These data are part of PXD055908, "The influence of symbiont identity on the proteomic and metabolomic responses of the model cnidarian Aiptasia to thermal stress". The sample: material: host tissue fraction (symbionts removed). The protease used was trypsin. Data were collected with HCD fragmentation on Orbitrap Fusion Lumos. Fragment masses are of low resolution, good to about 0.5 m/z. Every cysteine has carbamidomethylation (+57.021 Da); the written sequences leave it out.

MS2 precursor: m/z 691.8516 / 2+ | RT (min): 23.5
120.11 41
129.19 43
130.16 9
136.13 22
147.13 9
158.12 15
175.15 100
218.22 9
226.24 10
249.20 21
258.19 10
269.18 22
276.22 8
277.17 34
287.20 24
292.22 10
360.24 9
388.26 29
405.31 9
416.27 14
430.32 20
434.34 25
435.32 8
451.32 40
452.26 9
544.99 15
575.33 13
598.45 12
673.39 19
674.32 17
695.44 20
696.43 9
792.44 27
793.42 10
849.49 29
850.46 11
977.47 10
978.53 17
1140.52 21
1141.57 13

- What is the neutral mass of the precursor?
  With 1.00728 as the proton mass, (m/z − 1.00728) × 2 = 1381.689 Da.

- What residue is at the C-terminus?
  The residue is lysine (K).

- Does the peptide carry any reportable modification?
  Modifications to report: none.

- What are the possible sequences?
  IYQEGPPPAPDAK
Est. probability: 99%

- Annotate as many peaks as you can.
  147.13 = y1, 218.22 = y2, 430.32 = y4, 598.45 = y6, 695.44 = y7, 792.44 = y8, 849.49 = y9, 978.53 = y10, 277.17 = b2, 405.31 = b3, 129.19 = y1-18, 416.27 = y9-18^2, 544.99 = y11-18^2, 388.26 = b3-17, 249.20 = a2, 136.13 = imm. Y, 696.43 = y7+i, 793.42 = y8+i, 850.46 = y9+i

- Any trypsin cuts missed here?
  No missed sites.

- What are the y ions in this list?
  y1, y2, y4, y6, y7, y8, y9 and y10.